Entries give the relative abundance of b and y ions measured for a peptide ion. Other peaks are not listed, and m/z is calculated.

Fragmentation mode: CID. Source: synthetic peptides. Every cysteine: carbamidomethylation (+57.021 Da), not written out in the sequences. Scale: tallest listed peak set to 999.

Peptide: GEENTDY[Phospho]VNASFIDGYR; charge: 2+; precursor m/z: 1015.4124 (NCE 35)
1. 338.182 (20) = y2
2. 395.204 (340) = y3
3. 430.157 (40) = b4
4. 510.231 (390) = y4
5. 531.205 (30) = b5
6. 571.285 (30) = y10(2+)
7. 623.315 (350) = y5
8. 646.231 (60) = b6
9. 750.314 (10) = y12(2+)
10. 770.383 (480) = y6
11. 800.838 (20) = y13(2+)
12. 857.415 (999) = y7
13. 857.859 (440) = y14(2+)
14. 889.261 (110) = b7
15. 922.380 (110) = y15(2+)
16. 928.452 (400) = y8
17. 988.330 (400) = b8
18. 1042.495 (789) = y9
19. 1102.372 (150) = b9
20. 1141.564 (450) = y10
21. 1173.410 (380) = b10
22. 1260.442 (120) = b11
23. 1384.593 (200) = y11
24. 1407.510 (90) = b12
25. 1499.620 (170) = y12
26. 1520.594 (130) = b13
27. 1600.668 (120) = y13
28. 1635.621 (140) = b14
29. 1692.642 (10) = b15
30. 1714.711 (20) = y14
31. 1855.706 (50) = b16

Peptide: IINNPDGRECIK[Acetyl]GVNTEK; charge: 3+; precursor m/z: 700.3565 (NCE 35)
1. 227.175 (40) = b2
2. 246.127 (20) = y4(2+)
3. 276.155 (10) = y2
4. 341.218 (30) = b3
5. 377.203 (10) = y3
6. 409.224 (30) = y7(2+)
7. 440.735 (120) = b8(2+)
8. 455.261 (90) = b4
9. 465.766 (20) = y8(2+)
10. 491.246 (50) = y4
11. 505.257 (10) = b9(2+)
12. 545.782 (30) = y9(2+)
13. 552.314 (20) = b5
14. 585.272 (50) = b10(2+)
15. 590.314 (30) = y5
16. 610.303 (20) = y10(2+)
17. 641.814 (60) = b11(2+)
18. 647.336 (240) = y6
19. 667.341 (100) = b6
20. 688.354 (170) = y11(2+)
21. 716.864 (100) = y12(2+)
22. 726.867 (50) = b12(2+)
23. 755.378 (30) = b13(2+)
24. 774.378 (60) = y13(2+)
25. 804.912 (30) = b14(2+)
26. 817.441 (120) = y7
27. 822.904 (779) = y14(2+)
28. 861.933 (20) = b15(2+)
29. 880.464 (230) = b8
30. 912.457 (20) = b16(2+)
31. 930.525 (40) = y8
32. 936.947 (999) = y16(2+)
33. 976.978 (30) = b17(2+)
34. 993.489 (80) = y17(2+)
35. 1009.506 (10) = b9
36. 1090.556 (10) = y9
37. 1169.537 (10) = b10
38. 1282.621 (30) = b11

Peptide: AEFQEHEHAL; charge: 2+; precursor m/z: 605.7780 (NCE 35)
1. 201.087 (70) = b2
2. 203.139 (40) = y2
3. 340.198 (100) = y3
4. 348.155 (50) = b3
5. 371.661 (10) = b6(2+)
6. 469.241 (140) = y4
7. 476.214 (40) = b4
8. 504.712 (619) = b8(2+)
9. 505.738 (999) = y8(2+)
10. 540.231 (969) = b9(2+)
11. 570.259 (110) = y9(2+)
12. 735.342 (180) = y6
13. 742.315 (110) = b6
14. 863.401 (90) = y7
15. 871.358 (80) = b7
16. 1008.417 (120) = b8
17. 1010.469 (140) = y8

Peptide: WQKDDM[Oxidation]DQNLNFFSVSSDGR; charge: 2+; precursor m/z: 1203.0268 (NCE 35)
1. 521.231 (407) = y5
2. 558.267 (185) = b4
3. 620.300 (185) = y6
4. 673.294 (222) = b5
5. 707.332 (666) = y7
6. 776.330 (74) = b12(2+)
7. 820.329 (74) = b6
8. 854.400 (777) = y8
9. 924.397 (37) = y16(2+)
10. 935.356 (592) = b7
11. 1001.469 (481) = y9
12. 1029.947 (74) = b17(2+)
13. 1045.958 (740) = y18(2+)
14. 1063.415 (148) = b8
15. 1087.460 (37) = b18(2+)
16. 1109.987 (74) = y19(2+)
17. 1115.512 (814) = y10
18. 1177.458 (148) = b9
19. 1228.596 (296) = y11
20. 1290.542 (259) = b10
21. 1342.639 (259) = y12
22. 1404.585 (148) = b11
23. 1470.697 (999) = y13
24. 1551.653 (185) = b12
25. 1585.724 (111) = y14
26. 1698.722 (259) = b13
27. 1732.760 (296) = y15
28. 1785.754 (111) = b14
29. 1847.786 (148) = y16
30. 1884.822 (148) = b15
31. 1962.813 (148) = y17
32. 1971.854 (37) = b16

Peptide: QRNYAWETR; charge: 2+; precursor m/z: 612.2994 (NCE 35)
1. 175.119 (20) = y1
2. 276.167 (729) = y2
3. 285.167 (40) = b2
4. 399.210 (20) = b3
5. 405.209 (60) = y3
6. 470.220 (50) = y7(2+)
7. 474.720 (20) = b7(2+)
8. 525.244 (30) = b8(2+)
9. 548.270 (80) = y8(2+)
10. 562.273 (70) = b4
11. 591.289 (200) = y4
12. 633.310 (80) = b5
13. 662.326 (120) = y5
14. 819.390 (130) = b6
15. 825.389 (100) = y6
16. 939.432 (200) = y7
17. 948.432 (999) = b7
18. 1049.480 (90) = b8
19. 1095.533 (10) = y8